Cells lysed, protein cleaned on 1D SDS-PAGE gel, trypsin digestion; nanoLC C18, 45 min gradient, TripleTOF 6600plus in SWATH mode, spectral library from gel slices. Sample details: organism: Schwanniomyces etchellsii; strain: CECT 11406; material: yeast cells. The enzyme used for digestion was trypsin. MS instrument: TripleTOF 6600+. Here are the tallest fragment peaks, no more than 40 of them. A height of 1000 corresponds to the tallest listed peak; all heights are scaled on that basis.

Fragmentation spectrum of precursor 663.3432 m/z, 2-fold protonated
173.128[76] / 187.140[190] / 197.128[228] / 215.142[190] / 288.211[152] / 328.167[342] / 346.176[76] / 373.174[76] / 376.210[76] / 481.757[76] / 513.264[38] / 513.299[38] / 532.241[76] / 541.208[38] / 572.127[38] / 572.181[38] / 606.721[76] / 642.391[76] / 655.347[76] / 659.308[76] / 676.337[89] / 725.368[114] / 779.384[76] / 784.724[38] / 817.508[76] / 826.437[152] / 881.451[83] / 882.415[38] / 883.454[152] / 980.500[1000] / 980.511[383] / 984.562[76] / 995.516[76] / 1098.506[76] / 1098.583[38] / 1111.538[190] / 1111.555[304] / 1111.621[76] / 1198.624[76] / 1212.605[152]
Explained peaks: y(8) at 826.44, y(9) +G at 883.45, y(10) +P at 980.50, y(11) +M at 1111.54, y(12) +T at 1212.61, b(2) +IT at 215.14, b(3) +M at 346.18, y(10)-H2O 2+ at 481.76, b(2)-H2O at 197.13, b(3)-H2O at 328.17
Leading candidate: ITMPGTSVYAASK [fairly high, 90%]
Modified residues: none
Chemical formula: C58H96N14O19S
Theoretical neutral mass: 1324.6697 Da
Intensity explained: 48%
Backbone bonds with an ion: 5 of 12